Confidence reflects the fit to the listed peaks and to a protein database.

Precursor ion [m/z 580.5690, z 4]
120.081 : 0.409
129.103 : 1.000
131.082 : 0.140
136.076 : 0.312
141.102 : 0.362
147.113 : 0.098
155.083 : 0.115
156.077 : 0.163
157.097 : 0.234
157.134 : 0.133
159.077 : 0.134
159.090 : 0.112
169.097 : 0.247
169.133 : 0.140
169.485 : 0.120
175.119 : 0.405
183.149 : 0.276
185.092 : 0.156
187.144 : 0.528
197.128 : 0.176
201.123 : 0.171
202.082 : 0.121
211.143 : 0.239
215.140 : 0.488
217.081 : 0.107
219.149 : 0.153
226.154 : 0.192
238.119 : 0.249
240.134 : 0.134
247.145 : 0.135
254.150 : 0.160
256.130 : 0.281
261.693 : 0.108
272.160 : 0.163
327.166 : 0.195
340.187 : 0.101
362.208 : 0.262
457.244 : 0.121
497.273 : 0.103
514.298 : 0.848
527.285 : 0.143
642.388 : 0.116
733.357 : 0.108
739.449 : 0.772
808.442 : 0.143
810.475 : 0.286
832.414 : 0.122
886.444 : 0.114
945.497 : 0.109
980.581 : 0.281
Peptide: APSAISPIESEEKGLAPKPLER
Estimated confidence: 90%
PTMs: none
Theoretical neutral mass: 2318.2482 Da
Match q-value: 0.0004
Residues the ladder does not order: A1-P2, I5-S6, P7-K13, G14-L15, P19-E21
Peak labels: 514.30 y4; 739.45 y6; 175.12 y1; 141.10 a2; 810.48 y7; 980.58 y9; 256.13 b3; 238.12 b3-H2O; 169.10 b2; 327.17 b4; 272.16 int. SAI; 254.15 int. SAI-H2O; 527.29 b6; 642.39 y5; 497.27 y4-NH3; 340.19 int. PIE

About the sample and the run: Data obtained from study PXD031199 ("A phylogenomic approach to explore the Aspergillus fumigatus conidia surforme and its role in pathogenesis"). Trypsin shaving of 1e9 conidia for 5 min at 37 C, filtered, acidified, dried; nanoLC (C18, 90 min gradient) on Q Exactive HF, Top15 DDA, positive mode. Conditions of this sample: material: conidial surface peptides (trypsin shaving); medium: potato dextrose agar. enzyme=trypsin. Acquisition was done on Q Exactive HF.